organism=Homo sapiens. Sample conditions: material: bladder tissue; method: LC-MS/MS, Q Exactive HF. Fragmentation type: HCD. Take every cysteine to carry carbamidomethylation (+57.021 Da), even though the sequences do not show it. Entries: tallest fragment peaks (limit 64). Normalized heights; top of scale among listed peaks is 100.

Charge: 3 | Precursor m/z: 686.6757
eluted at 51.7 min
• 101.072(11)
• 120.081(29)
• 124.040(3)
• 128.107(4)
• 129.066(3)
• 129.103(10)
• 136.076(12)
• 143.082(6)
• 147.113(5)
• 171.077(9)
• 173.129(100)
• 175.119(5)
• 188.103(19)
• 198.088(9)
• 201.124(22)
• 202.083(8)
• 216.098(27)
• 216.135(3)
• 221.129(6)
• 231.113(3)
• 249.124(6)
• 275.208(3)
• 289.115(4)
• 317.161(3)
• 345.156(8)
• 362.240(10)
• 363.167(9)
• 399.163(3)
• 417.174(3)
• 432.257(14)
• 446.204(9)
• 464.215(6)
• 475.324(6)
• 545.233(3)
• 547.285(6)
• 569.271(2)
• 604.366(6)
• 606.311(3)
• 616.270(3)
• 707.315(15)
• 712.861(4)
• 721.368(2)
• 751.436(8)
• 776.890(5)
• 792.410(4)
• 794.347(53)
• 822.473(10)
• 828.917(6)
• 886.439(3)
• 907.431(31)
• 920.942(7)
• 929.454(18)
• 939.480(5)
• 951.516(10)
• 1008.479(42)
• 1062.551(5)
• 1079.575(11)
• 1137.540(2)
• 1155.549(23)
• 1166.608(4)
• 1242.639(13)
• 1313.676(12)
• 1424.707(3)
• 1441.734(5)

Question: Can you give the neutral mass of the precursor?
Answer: The neutral mass is 2057.005 Da, from (m/z − 1.00728) × 3.

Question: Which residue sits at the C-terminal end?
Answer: Residue: lysine (K).

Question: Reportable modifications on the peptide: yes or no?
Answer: None to report.

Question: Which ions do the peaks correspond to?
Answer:
immonium Q 101.072
immonium F 120.081
y1-H2O 129.103
immonium Y 136.076
y1 147.113
a2 173.129
int(SQ-CO) 188.103
int(SQ-H2O) 198.088
b2 201.124
int(SN) 202.083
int(SQ) 216.098
int(SK) 216.135
y2 275.208
int(SNS) 289.115
y3 362.240
int(QAY) 363.167
int(SNSQ) 417.174
y4 475.324
y5 604.366
y12-NH3^2+ 712.861
y12^2+ 721.368
y6 751.436
y13-NH3^2+ 776.890
y7 822.473
y14^2+ 828.917
y16-NH3^2+ 920.942
y16^2+ 929.454
y8 951.516
y9-NH3 1062.551
y9 1079.575
y10 1242.639
y11 1313.676
y12-NH3 1424.707
y12 1441.734

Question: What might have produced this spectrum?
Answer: {"TVSNSQQAYQEAFEISKK": "99%"}

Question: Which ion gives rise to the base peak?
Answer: That's a2 at m/z 173.129, in other words the first 2 residues (TV), charge 1+, minus CO.

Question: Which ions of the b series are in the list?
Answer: b2.

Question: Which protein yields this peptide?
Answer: 14-3-3 protein beta/alpha (YWHAB, P31946), residues 143 to 160.

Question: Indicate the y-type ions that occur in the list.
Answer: y1, y2, y3, y4, y5, y6, y7, y8, y9, y10, y11, y12, y14 and y16.